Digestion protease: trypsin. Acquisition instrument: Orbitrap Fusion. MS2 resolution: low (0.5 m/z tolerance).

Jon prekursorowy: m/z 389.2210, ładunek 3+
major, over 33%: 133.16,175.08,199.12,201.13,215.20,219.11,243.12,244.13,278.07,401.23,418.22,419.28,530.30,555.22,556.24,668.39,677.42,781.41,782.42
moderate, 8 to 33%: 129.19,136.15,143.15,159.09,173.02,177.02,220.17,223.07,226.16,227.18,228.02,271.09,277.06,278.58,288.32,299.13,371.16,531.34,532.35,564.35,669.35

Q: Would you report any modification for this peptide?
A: Nope.

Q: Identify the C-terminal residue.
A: Arginine (R).

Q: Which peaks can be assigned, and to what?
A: 143.15 b2 | 159.09 Imm-W | 175.08 y1 | 299.13 y7^3 | 418.22 y3 | 555.22 y4 | 668.39 y5 | 669.35 y5 isotope | 781.41 y6

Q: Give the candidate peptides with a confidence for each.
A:
1) AAELIIHGWR - almost certain, 99%

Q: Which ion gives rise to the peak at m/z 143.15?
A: m/z 143.15, ion b2, the first 2 residues (AA), charge 1+.

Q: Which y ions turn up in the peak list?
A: y1, y3, y4, y5, y6 and y7.

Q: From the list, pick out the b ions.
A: b2.

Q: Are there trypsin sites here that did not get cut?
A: None were missed.